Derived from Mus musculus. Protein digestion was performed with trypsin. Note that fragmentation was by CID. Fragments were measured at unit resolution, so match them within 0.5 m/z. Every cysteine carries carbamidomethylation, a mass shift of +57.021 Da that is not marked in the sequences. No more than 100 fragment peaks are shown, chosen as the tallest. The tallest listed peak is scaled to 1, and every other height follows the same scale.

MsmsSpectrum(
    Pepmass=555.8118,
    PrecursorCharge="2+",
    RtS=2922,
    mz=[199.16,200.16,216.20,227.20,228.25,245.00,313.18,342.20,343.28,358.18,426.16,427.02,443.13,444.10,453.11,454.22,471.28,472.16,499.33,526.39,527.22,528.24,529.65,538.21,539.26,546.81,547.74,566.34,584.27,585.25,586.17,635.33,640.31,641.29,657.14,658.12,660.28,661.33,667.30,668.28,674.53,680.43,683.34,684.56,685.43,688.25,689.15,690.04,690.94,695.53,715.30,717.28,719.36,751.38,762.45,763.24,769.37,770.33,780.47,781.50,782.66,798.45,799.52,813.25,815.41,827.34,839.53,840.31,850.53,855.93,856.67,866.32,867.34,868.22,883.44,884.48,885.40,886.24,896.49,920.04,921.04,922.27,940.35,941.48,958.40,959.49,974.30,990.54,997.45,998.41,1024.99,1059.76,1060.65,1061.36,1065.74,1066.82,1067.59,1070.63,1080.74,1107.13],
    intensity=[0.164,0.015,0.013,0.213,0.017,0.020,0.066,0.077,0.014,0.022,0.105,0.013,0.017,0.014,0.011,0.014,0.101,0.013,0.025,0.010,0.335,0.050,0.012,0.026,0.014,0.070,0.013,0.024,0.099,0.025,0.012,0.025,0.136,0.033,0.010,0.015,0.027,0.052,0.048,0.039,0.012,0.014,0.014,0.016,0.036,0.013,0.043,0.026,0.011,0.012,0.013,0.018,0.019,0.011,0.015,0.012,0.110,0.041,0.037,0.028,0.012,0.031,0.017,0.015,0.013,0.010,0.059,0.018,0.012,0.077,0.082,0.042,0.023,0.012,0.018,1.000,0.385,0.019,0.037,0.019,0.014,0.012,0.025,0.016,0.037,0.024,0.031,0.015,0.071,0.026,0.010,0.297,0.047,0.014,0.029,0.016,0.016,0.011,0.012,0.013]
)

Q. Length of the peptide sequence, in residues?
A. Length: 9 residues.

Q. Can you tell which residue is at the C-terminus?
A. That is lysine (K).

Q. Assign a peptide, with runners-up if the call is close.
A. ILDELTLCK[Label:13C(6)]
Posterior probability: 0.99

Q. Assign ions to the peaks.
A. 199.16 a2; 227.20 b2; 313.18 y2; 342.20 b3; 426.16 y3; 427.02 y3 13C; 471.28 b4; 472.16 b4 13C; 499.33 y8++; 527.22 y4; 528.24 y4 13C; 546.81 p-H2O++; 566.34 b5-H2O; 584.27 b5; 585.25 b5 13C; 640.31 y5; 641.29 y5 13C; 667.30 b6-H2O; 685.43 b6; 769.37 y6; 770.33 y6 13C; 780.47 b7-H2O; 798.45 b7; 799.52 b7 13C; 866.32 y7-H2O; 884.48 y7; 885.40 y7 13C; 940.35 b8-H2O; 941.48 b8-H2O 13C; 958.40 b8; 959.49 b8 13C; 997.45 y8; 998.41 y8 13C

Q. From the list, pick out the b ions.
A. b2, b3, b4, b5, b6, b7 and b8.

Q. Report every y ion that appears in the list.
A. y2, y3, y4, y5, y6, y7 and y8.

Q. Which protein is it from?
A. Keratin, type I cuticular Ha1 (Krt31, Q61765), residues 165 to 173; the same sequence is also encoded elsewhere (other genes: 4).

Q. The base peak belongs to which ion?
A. m/z 884.48 is due to y7, that is, the last 7 residues (DELTLCK), charge 1+.